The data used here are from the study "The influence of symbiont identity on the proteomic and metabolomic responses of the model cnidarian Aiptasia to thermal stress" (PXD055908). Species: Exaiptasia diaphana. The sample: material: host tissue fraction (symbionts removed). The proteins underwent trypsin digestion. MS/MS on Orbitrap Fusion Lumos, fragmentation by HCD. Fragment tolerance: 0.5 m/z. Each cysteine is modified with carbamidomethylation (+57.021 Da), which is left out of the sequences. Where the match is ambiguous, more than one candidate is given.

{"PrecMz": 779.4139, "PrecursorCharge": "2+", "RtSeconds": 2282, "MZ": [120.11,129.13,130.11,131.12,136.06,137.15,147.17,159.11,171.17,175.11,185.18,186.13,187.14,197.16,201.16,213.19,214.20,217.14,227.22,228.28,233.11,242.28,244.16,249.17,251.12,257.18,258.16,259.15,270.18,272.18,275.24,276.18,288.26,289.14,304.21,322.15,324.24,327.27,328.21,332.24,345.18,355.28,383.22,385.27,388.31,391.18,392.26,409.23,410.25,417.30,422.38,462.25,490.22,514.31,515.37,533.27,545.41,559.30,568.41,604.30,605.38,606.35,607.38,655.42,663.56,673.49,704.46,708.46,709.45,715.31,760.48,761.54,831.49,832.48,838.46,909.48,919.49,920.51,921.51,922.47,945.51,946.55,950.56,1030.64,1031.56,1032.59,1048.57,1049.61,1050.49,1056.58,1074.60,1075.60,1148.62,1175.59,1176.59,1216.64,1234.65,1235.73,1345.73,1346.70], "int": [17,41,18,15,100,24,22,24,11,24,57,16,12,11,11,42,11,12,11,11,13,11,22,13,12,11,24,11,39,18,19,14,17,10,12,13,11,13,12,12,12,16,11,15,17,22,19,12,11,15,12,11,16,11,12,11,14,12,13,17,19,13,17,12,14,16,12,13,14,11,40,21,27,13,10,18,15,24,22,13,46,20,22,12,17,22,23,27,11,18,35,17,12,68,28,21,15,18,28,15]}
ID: VLGLTENASQQEIR 99%
Mods: none; Formula: C65H112N20O24; Precursor error: -1.7 ppm; Explained intensity: 35%; Backbone bonds with an ion: 11 of 13; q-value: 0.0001; Taxon: Exaiptasia diaphana; Order not shown by the fragments: V1-L2, S9-Q10
Peak assignments:
  175.11 y1
  288.26 y2
  417.30 y3
  545.41 y4
  760.48 y6
  831.49 y7
  945.51 y8
  1074.60 y9
  1175.59 y10
  1345.73 y12
  213.19 b2
  270.18 b3
  383.22 b4
  655.42 y5-H2O
  1056.58 y9-H2O
  709.45 b7-H2O
  185.18 a2
  242.28 a3
  355.28 a4
  673.49 y5 or y12 2+
  761.54 y6 13C
  832.48 y7 13C
  946.55 y8 13C
  1075.60 y9 13C
  1176.59 y10 13C
  1346.70 y12 13C